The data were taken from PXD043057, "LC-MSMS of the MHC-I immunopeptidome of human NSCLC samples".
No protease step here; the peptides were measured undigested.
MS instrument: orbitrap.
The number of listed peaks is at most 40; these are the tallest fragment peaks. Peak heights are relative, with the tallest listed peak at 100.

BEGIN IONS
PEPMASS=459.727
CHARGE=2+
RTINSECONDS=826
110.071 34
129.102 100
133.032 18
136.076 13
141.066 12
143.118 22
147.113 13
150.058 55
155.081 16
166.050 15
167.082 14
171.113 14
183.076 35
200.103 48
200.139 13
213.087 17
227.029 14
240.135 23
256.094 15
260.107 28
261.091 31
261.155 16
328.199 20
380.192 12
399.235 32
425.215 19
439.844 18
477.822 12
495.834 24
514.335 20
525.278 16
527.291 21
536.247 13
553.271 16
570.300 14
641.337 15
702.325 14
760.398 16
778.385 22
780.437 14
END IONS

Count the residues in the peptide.
The peptide is 9 residues long.

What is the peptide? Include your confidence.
{"AQKAAGNQM": "99%"}

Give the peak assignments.
y1 (150.06), b2 (200.10), b2-17 (183.08), b4 (399.24), y2-17 (261.09), y2-18 (260.11), b6 (527.29), b3 (328.20), b7 (641.34), y7-17 (702.33)